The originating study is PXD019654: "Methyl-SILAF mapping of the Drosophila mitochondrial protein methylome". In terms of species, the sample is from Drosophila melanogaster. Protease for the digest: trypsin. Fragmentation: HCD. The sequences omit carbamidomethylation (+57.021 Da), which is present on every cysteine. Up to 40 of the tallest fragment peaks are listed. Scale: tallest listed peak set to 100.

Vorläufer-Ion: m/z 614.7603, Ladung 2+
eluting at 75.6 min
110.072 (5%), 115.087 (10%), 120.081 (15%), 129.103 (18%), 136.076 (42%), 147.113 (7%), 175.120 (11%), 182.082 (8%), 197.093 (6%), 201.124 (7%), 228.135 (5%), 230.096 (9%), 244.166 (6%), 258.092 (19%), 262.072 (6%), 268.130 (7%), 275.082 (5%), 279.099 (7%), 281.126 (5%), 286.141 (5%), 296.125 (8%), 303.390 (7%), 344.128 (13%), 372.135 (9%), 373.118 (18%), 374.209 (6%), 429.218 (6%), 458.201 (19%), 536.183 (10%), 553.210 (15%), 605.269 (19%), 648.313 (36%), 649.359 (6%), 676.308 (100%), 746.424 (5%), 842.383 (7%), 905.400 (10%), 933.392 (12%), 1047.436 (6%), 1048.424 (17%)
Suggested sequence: RGEDFAPCNY (confidence 99%)
Molecular formula: C52H73N15O18S
Explained intensity: 66%
Bonds covered: 5 of 9
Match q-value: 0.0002
Neutral mass: 1227.506 Da
Interpreted peaks:
110.072 (5%) [?], 115.087 (10%) [?], 120.081 (15%) [immonium F], 129.103 (18%) [?], 136.076 (42%) [immonium Y], 147.113 (7%) [?], 175.120 (11%) [?], 182.082 (8%) [y1], 197.093 (6%) [?], 201.124 (7%) [?], 228.135 (5%) [?], 230.096 (9%) [PC-CO internal], 244.166 (6%) [?], 258.092 (19%) [PC internal], 262.072 (6%) [?], 268.130 (7%) [?], 275.082 (5%) [CN internal], 279.099 (7%) [y2-NH3], 281.126 (5%) [?], 286.141 (5%) [?], 296.125 (8%) [y2], 303.390 (7%) [?], 344.128 (13%) [?], 372.135 (9%) [PCN internal], 373.118 (18%) [?], 374.209 (6%) [?], 429.218 (6%) [?], 458.201 (19%) [b4], 536.183 (10%) [y4-NH3], 553.210 (15%) [y4], 605.269 (19%) [b5], 648.313 (36%) [a6], 649.359 (6%) [?], 676.308 (100%) [b6], 746.424 (5%) [?], 842.383 (7%) [?], 905.400 (10%) [a8], 933.392 (12%) [b8], 1047.436 (6%) [b9], 1048.424 (17%) [?]